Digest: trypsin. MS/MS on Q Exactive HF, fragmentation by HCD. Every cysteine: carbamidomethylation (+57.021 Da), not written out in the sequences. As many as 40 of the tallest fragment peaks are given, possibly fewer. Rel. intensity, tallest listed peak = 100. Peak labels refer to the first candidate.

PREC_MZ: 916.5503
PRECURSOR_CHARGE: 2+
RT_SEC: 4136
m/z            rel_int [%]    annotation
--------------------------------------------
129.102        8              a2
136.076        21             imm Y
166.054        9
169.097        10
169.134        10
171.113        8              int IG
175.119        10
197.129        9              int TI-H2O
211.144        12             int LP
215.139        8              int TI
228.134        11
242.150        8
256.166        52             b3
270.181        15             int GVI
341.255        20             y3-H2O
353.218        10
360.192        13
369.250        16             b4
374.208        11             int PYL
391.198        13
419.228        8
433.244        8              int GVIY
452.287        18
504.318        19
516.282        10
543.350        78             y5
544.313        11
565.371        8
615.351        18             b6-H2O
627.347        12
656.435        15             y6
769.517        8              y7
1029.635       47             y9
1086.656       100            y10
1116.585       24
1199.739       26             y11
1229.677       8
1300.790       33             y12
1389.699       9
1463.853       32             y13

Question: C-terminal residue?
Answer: Lysine, i.e. K.

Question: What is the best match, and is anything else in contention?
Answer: VGVIYTIGPYLLPSLVK [0.99]

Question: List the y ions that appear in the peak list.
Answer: y5, y6, y7, y9, y10, y11, y12 and y13.

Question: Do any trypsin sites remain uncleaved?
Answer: Zero missed sites.